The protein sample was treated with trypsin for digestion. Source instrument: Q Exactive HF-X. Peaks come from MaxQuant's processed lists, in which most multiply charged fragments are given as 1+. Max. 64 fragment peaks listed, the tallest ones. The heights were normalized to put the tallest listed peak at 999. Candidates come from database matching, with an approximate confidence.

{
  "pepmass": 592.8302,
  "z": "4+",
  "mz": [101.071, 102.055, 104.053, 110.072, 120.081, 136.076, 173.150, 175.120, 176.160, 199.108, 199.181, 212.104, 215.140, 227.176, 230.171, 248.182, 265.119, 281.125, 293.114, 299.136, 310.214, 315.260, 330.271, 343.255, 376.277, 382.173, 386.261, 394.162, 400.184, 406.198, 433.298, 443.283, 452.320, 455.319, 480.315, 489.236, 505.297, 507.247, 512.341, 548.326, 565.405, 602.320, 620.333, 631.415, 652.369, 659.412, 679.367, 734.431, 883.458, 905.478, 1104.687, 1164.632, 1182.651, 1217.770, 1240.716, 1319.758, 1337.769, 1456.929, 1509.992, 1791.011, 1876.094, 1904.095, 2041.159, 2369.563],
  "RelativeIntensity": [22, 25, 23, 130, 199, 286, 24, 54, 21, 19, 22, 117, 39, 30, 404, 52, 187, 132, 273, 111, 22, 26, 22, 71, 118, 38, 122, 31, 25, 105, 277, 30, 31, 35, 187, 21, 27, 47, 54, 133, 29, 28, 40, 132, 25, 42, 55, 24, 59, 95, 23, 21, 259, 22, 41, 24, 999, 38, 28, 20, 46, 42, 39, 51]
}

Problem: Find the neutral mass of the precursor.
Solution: Taking the proton mass 1.00728 off the m/z and then multiplying by 4 gives 2367.292 Da.

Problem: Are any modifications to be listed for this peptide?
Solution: Yes, it has a TMT 6/10/11-plex tag on K11 and a TMT 6/10/11-plex tag on K17.

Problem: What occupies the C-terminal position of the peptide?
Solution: K (lysine).

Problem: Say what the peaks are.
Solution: 376.277 is y1 +K(tmt), 433.298 is y2 +G, 548.326 is y3 +D, 679.367 is y4 +M, 883.458 is y6 +GF, 1240.716 is y7 +K(tmt), 1337.769 is y8 +P, 293.114 is b2 +YE, 406.198 is b3 +I, 620.333 is b5 +LT, 1319.758 is y8-H2O, 602.320 is b5-H2O, 734.431 is b11-H2O²⁺, 265.119 is a2, 199.108 is internal-TP, 199.181 is internal-IL-CO, 212.104 is internal-PN, 215.140 is internal-LT, 227.176 is internal-IL, 281.125 is internal-PNS-H2O, 299.136 is internal-PNS, 400.184 is internal-TPNS, 455.319 is internal-PK(tmt), 512.341 is internal-PK(tmt)G, 659.412 is internal-PK(tmt)GF, 905.478 is internal-PK(tmt)GFMD, 102.055 is Imm-E, 104.053 is Imm-M, 120.081 is Imm-F, 136.076 is Imm-Y, 230.171 is intact tag

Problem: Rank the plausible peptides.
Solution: YEILTPNSIPK(tmt)GFMDGK(tmt)
Chance of being right: 90%
Not ruled out: YEITLPNSIPK(tmt)GFMDGK(tmt) - 5%
The peaks leave doubt about the order of one residue pair.

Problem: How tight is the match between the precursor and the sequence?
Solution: From the calculated m/z, 592.8301, an error of +0.1 ppm follows.

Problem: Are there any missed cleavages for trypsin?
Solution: 1 missed, following K11.